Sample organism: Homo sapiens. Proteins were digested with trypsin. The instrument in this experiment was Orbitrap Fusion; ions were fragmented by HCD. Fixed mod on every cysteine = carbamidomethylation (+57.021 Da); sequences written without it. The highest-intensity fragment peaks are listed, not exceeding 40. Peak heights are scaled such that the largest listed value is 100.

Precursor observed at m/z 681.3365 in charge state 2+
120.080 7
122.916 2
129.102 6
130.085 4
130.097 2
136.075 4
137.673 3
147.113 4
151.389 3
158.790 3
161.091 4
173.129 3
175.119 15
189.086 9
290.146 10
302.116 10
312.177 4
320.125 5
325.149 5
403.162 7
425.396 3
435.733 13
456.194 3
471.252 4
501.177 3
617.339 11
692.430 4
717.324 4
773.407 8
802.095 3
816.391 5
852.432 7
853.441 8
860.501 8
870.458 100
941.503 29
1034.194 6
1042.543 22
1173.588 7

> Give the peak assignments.
mz,ion
120.080,imm. F
161.091,a2
175.119,y1
189.086,b2
302.116,b3-H2O
312.177,y2
320.125,b3
403.162,b4-H2O
435.733,y7++
471.252,y8++
773.407,y6
853.441,y7-NH3
870.458,y7
941.503,y8
1042.543,y9
1173.588,y10

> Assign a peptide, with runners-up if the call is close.
TSMTAPSNFLHR - almost certain

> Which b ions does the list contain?
b2 and b3.

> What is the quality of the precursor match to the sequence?
The computed m/z is 681.3352; the error is therefore +2.0 ppm.